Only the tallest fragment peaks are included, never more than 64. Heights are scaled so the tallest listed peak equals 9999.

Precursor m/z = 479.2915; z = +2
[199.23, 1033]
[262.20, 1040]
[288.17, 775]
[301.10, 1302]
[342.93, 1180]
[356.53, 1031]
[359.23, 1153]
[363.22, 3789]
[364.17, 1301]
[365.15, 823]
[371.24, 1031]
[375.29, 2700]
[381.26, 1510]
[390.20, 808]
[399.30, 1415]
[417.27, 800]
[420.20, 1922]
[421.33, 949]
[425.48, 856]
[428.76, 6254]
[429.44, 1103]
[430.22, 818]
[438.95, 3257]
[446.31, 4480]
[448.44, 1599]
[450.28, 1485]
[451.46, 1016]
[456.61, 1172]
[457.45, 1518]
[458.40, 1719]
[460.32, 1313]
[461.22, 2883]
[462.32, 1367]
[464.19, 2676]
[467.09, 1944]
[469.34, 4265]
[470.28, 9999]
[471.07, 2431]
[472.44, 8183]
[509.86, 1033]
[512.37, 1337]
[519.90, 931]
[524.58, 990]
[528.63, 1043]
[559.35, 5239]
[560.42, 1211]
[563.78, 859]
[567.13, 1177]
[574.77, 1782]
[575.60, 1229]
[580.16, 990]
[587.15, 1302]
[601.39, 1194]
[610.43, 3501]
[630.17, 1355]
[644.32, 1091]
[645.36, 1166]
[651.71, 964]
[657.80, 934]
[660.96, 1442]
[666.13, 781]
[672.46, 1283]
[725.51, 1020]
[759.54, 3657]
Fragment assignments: 262.20 (y2+) | 375.29 (y3+) | 446.31 (y4+) | 559.35 (y5+) | 672.46 (y6+) | 759.54 (y7+) | 428.76 (y8++) | 199.23 (b2+) | 399.30 (b4+) | 512.37 (b5+) | 381.26 (b4-H2O+) | 470.28 (parent-H2O++) | 560.42 (y5+ isotope)
Peptide: TPSLLALSR
Reliability: confident
Modifications: none
Chemical formula: C42H76N12O13
Monoisotopic mass: 956.5655 Da
Precursor error: +3.1 ppm
Matched intensity: 34%
Bonds covered: 7 of 8
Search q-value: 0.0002
From protein: Transketolase (BAE27_14770, A0A1E7YWH2)
Residues: 514-522
Taxon: Acidithiobacillus caldus
Observed mass: 956.568 Da

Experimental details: The sample was taken from Acidithiobacillus caldus. Sample details: strain: DSM 8584; genome: GCF_000175575.2; setting: axenic continuous culture, 38 °C; medium: Mackintosh basal salt medium with 5 mM potassium tetrathionate, pH 2.0. Protein cleavage by trypsin. The instrument was LTQ Orbitrap Elite, and the fragmentation method was CID. Fragment masses are of low resolution, good to about 0.5 m/z.